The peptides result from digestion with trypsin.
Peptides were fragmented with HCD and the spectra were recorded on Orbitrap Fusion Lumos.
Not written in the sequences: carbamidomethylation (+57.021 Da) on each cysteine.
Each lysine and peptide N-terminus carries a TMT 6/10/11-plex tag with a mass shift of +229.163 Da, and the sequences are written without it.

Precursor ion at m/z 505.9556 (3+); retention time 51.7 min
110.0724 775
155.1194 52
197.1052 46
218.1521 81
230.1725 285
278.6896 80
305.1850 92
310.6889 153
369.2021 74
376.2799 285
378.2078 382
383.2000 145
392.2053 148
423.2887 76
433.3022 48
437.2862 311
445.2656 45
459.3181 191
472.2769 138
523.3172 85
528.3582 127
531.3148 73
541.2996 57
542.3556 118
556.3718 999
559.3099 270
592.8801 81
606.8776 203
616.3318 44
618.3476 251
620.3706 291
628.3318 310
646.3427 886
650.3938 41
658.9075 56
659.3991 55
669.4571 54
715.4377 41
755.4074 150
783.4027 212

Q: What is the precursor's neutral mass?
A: From (m/z − 1.00728) × 3 we get 1514.845 Da.

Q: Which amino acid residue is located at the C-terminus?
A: Lysine, i.e. K.

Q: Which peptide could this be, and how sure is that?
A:
1. GGQSSHIPM(ox)K (0.99)

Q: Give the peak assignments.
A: {"y1 +K": 376.28, "y2 +M(ox)": 523.32, "y3 +P": 620.37, "y3++": 310.69, "b3 +GGQ": 472.28, "b4 +S": 559.31, "b5 +S": 646.34, "b6 +H": 783.40, "b6++": 392.21, "y2-CH4SO": 459.32, "y3-CH4SO": 556.37, "y3-CH4SO++": 278.69, "y4-CH4SO": 669.46, "b4-H2O": 541.30, "b5-H2O": 628.33, "b6-H2O++": 383.20, "a4": 531.31, "a5": 618.35, "a6": 755.41, "imm(H)": 110.07, "intact tag": 230.17}